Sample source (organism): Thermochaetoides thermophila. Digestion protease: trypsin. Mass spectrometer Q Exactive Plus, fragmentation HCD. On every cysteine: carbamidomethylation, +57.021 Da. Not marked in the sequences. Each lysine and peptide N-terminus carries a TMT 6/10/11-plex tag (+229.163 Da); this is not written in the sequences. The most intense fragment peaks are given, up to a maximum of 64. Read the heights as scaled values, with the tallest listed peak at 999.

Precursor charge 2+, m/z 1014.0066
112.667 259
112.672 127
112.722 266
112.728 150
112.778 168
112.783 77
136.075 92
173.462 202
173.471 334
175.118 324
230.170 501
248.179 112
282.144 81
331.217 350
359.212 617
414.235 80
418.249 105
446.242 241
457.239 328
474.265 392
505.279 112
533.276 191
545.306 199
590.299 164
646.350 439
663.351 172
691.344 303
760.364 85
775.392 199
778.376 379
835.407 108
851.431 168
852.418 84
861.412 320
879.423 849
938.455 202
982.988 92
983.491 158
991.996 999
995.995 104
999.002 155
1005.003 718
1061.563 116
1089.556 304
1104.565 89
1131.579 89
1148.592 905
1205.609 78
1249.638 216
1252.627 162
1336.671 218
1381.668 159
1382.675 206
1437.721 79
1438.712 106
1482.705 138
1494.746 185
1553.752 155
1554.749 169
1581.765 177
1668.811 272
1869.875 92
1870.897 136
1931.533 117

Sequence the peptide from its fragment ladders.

Since the precursor at m/z 1014.0066 has charge 2+, its neutral mass is 2025.999 Da.

For the y series, read from the C-terminus and start from water plus a proton (19.018):
y1 175.118: +156.100 = R
y(n) 474.265: +299.147 = a gap, perhaps L/I + W
y(n) 545.306: +71.041 = A
y(n) 646.350: +101.044 = T
y(n) 775.392: +129.042 = E
y(n) 938.455: +163.063 = Y
y(n) 1148.592: +210.137 = a gap, perhaps L/I + P
y(n) 1249.638: +101.046 = T
y(n) 1336.671: +87.033 = S
y(n) 1437.721: +101.050 = T
y(n) 1494.746: +57.025 = G
y(n) 1581.765: +87.019 = S
y(n) 1668.811: +87.046 = S
From the last y ion to the whole peptide (MH+): 358.19 = E with the terminal +229.16

b-ion ladder, read starting at the N-terminus, from a single proton (1.007):
b1 359.212: +358.205 = E with the terminal +229.16
b2 446.242: +87.030 = S
b3 533.276: +87.034 = S
b4 590.299: +57.023 = G
b5 691.344: +101.045 = T
b6 778.376: +87.032 = S
b7 879.423: +101.047 = T
b9 1089.556: +210.133 = a gap, perhaps L/I + P
b10 1252.627: +163.071 = Y
b11 1381.668: +129.041 = E
b12 1482.705: +101.037 = T
b13 1553.752: +71.047 = A

From these steps alone: ESSGTST[210.133 Da]YETA[299.147 Da]R.

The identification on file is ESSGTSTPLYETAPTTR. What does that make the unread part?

PL weighs 210.137, for the gap of 210.133.
PTT weighs 299.148, for the gap of 299.147.
The whole peptide comes to 2026.006 Da, against 2025.999 measured.

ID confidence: 99%
Peaks accounted for: 1148.592 [y10] | 879.423 [b7] | 1005.003 [p-H2O++] | 359.212 [b1] | 230.170 [whole tag] | 646.350 [y6] | 474.265 [y4] | 778.376 [b6] | 331.217 [a1] | 457.239 [y4-NH3] | 175.118 [y1] | 861.412 [b7-H2O] | 1089.556 [b9] | 691.344 [b5] | 1668.811 [y16] | 446.242 [b2] | 1336.671 [y12] | 1249.638 [y11] | 1382.675 [b11 iso1] | 938.455 [y8] | 545.306 [y5] | 775.392 [y7] | 533.276 [b3] | 1494.746 [y14] | 1581.765 [y15] | 663.351 [a5] | 1554.749 [b13 iso1] | 851.431 [a7] | 590.299 [b4] | 1252.627 [b10] | 1381.668 [b11] | 1553.752 [b13] | 1482.705 [b12] | 1061.563 [a9] | 505.279 [a3] | 418.249 [a2] | 136.075 [imm. Y] | 1131.579 [y10-NH3] | 760.364 [b6-H2O] | 1437.721 [y13]